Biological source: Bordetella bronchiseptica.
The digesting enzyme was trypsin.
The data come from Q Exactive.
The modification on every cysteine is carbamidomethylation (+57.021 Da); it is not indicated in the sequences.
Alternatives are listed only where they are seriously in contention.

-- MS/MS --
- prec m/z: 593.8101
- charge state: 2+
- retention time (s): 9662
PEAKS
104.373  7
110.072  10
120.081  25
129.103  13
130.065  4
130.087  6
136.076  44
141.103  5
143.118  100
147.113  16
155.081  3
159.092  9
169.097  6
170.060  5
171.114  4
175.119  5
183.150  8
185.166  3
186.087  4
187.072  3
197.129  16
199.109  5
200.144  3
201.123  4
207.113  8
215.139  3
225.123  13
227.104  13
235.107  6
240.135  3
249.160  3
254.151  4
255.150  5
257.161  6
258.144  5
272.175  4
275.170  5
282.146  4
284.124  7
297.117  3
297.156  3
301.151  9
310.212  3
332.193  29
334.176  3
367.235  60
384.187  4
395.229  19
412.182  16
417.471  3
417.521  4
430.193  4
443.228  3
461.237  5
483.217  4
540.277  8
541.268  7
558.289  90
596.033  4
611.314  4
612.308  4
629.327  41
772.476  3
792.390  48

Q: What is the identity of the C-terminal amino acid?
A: Lysine (K)

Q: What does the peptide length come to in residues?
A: 11 residues.

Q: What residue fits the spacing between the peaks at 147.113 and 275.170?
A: Spacing 128.057 -> glutamine (Q), residue mass 128.059.

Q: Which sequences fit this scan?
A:
1. [Gln->pyro-Glu]-QIGIYAPEGQK | very high, 99%

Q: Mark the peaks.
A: 143.118 is internal IG-CO, 558.289 is b5, 367.235 is a4, 792.390 is y7, 136.076 is imm Y, 629.327 is b6, 332.193 is y3, 395.229 is b4, 147.113 is y1, 197.129 is a2, 412.182 is internal PEGQ, 129.103 is y1-H2O, 227.104 is internal PE, 225.123 is b2, 207.113 is b2-H2O, 540.277 is b5-H2O, 541.268 is b5-NH3, 284.124 is internal PEG, 257.161 is y2-H2O, 235.107 is internal YA, 169.097 is internal AP, 130.087 is y1-NH3, 199.109 is internal PE-CO, 141.103 is internal AP-CO, 275.170 is y2, 461.237 is y4, 258.144 is y2-NH3, 282.146 is b3, 186.087 is internal GQ, 254.151 is a3, 612.308 is b6-NH3, 611.314 is b6-H2O, 171.114 is internal IG, 334.176 is internal GIY, 187.072 is internal EG, 443.228 is y4-H2O

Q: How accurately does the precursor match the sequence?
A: From the calculated m/z, 593.8088, an error of +2.2 ppm follows.

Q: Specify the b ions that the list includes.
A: b2, b3, b4, b5 and b6.

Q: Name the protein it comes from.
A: Pyruvate dehydrogenase E1 component (aceE, A0ABR4RFW5), residues 547 to 557.

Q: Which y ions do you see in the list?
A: y1, y2, y3, y4 and y7.